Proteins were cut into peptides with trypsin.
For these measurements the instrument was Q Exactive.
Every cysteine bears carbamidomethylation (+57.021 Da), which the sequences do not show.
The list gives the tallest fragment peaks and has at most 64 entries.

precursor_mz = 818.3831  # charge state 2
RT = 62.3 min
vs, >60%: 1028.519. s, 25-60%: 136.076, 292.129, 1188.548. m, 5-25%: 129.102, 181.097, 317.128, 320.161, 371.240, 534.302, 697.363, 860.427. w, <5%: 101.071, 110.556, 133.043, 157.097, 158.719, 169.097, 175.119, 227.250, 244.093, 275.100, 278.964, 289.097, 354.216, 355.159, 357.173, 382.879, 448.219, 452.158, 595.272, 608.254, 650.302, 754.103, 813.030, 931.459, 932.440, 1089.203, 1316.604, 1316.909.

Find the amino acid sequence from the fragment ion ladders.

The precursor at m/z 818.3831 with charge 2+ has a neutral mass of 1634.752 Da.

Here is the y series, read from the C-terminus and starting from water plus a proton (19.018):
y1 175.119: +156.101 = R
y3 371.240: +196.121 = a gap that may be P + V (this step gives no order)
y4 534.302: +163.062 = Y
y5 697.363: +163.061 = Y
y6 860.427: +163.064 = Y
y7 931.459: +71.032 = A
y8 1028.519: +97.060 = P
y9 1188.548: +160.029 = C(+57.02)
y10 1316.604: +128.056 = Q
From the last y ion up to MH+: 319.15 = a gap that may be R + Y (this step gives no order)

Here is the b series, read from the N-terminus and starting from a proton (1.007):
b 157.097: +156.090 = a gap that may be R, or G + V (this step gives no order)
b 320.161: +163.064 = Y
b 448.219: +128.058 = Q
b 608.254: +160.035 = C(+57.02)

Putting the steps together: [gap 156.090]YQCPAYYY[gap 196.121]R. This is not a full sequence.

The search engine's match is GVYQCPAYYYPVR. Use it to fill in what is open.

156.090 = GV (calculated 156.090)
196.121 = PV (calculated 196.121)
Peptide mass: 1634.755 Da (calculated).

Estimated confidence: 99%
Fragment assignments: 101.07 -> immonium Q; 129.10 -> a2; 133.04 -> immonium C(cam); 136.08 -> immonium Y; 157.10 -> b2; 169.10 -> int PA; 175.12 -> y1; 289.10 -> int QC; 292.13 -> int YQ; 320.16 -> b3; 354.22 -> y3-NH3; 371.24 -> y3; 448.22 -> b4; 452.16 -> int YQC; 534.30 -> y4; 608.25 -> b5; 697.36 -> y5; 860.43 -> y6; 931.46 -> y7; 1028.52 -> y8; 1188.55 -> y9; 1316.60 -> y10